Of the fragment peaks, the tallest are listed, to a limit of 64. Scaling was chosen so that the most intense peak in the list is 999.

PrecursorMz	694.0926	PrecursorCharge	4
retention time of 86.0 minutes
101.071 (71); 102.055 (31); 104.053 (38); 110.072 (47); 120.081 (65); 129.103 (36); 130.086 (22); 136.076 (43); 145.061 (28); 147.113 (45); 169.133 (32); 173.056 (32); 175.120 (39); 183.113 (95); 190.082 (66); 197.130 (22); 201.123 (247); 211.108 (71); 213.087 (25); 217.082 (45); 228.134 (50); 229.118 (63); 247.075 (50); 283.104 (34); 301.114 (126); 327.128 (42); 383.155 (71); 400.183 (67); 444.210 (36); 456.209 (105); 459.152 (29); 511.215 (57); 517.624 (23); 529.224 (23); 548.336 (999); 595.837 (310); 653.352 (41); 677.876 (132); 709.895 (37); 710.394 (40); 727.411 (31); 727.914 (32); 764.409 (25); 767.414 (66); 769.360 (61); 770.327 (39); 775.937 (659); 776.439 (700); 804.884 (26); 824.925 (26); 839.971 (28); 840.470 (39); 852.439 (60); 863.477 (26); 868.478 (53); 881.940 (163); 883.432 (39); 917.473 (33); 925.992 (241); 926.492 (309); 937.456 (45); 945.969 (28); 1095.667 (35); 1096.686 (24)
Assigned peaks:
y1: 175.120
y10^2: 595.837
y11^2: 653.352
y12^2: 709.895
y13^2: 767.414
y14^2: 824.925
y16^2: 881.940
y17^2: 945.969
b2: 217.082
b4: 444.210
b7: 770.327
y17-NH3^2: 937.456
immonium Q: 101.071
immonium Y: 136.076
y12^2 M+1: 710.394
Likeliest peptide: TDLNPDNLQGGDDLDPNYVLSSRVR (fairly confident)
Modified residues: none | Elemental formula: C116H185N35O44 | Calculated monoisotopic mass: 2772.3315 Da | Precursor error: +3.5 ppm | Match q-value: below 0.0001 | Taxon: Mus musculus | Measured neutral mass: 2772.341 Da

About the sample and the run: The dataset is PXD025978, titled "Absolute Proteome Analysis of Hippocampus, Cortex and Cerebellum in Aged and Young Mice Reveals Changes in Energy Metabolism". Organism(s): Mus musculus. Sample details: strain: C57BL/10J; extract: SDS lysate, MED FASP LysC and trypsin digest. The proteins had been digested by trypsin. Fragmentation was carried out by HCD, with Q Exactive HF as the instrument.